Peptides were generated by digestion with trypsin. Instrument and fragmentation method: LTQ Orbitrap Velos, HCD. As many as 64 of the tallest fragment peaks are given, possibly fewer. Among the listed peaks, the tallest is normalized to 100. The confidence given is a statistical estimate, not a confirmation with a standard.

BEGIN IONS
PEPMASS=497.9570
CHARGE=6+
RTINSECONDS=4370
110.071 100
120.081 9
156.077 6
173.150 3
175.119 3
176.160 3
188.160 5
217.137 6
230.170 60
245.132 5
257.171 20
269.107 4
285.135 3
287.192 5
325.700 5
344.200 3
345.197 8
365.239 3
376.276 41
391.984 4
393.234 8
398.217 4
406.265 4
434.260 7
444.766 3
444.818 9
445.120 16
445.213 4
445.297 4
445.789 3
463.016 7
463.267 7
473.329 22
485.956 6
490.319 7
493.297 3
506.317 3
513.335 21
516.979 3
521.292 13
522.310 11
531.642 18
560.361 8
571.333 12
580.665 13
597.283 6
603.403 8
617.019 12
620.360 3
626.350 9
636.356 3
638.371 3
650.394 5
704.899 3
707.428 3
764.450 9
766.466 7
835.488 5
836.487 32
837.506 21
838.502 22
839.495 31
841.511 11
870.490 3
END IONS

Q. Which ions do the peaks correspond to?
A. 110.071 imm. H, 230.170 intact tag, 376.276 y1, 513.335 y2, 257.171 y2²⁺, 531.642 b8³⁺, 521.292 b5²⁺, 580.665 b9³⁺, 626.350 b10³⁺, 120.081 imm. F, 345.197 b1, 485.956 b7³⁺, 597.283 b3, 325.700 y3²⁺, 650.394 y3, 344.200 int. MIV, 870.490 b9²⁺

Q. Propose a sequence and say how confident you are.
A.
  [TMT6plex]-DHDK[TMT6plex]SK[TMT6plex]GHFHMIVIHHK[TMT6plex]: very strong

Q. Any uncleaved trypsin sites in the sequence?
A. 2, after K4 and K6.

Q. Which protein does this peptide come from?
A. Semenogelin-2 (SEMG2, Q02383), residues 115 to 131.